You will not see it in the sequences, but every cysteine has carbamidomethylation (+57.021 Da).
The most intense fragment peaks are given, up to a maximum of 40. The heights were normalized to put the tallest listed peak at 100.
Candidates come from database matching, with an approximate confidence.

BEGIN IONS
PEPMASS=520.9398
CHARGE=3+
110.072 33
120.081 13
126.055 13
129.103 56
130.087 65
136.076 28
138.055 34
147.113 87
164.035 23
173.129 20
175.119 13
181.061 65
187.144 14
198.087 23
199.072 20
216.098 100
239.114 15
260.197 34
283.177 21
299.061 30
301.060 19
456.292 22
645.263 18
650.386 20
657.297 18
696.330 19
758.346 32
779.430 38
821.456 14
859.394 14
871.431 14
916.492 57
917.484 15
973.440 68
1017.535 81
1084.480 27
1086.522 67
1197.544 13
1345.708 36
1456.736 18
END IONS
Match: SQGGTITHEYNLIK, very strong, 99%
Modified residues: none; Theoretical neutral mass: 1559.7944 Da; Share of listed intensity explained: 55%; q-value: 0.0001; Observed mass: 1559.798 Da; Residues whose order the peaks leave open: S1-Q2, G3-I6, Y10-N11
Marked peaks: 110.072 -> Imm-H, 129.103 -> y1-H2O, 130.087 -> y1-NH3, 136.076 -> Imm-Y, 147.113 -> y1, 187.144 -> y3²⁺, 198.087 -> b2-H2O, 199.072 -> b2-NH3, 216.098 -> b2, 239.114 -> internal TH, 260.197 -> y2, 650.386 -> y5, 779.430 -> y6, 916.492 -> y7, 1017.535 -> y8, 1345.708 -> y12, 1456.736 -> y13-NH3

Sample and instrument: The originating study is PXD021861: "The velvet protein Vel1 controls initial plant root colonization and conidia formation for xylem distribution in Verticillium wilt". Organism: Verticillium dahliae JR2. The study characterises the four velvet proteins of the plant-pathogenic fungus Verticillium dahliae (Vel1, Vel2, Vel3, Vos1) in development, secondary metabolism and tomato infection. For the proteomics part, GFP-tagged velvet proteins were affinity-purified from vegetative mycelium with GFP-Trap beads and compared with free GFP and wild-type controls to find interaction partners. Sample conditions: strain: JR2; material: mycelium; medium: potato dextrose medium; time: 72 h growth; extract: GFP-Trap affinity pull-down. Protein digestion was performed with trypsin. Spectrometer: Q Exactive HF. Charge deconvolution was applied to those fragments whose charge was readable.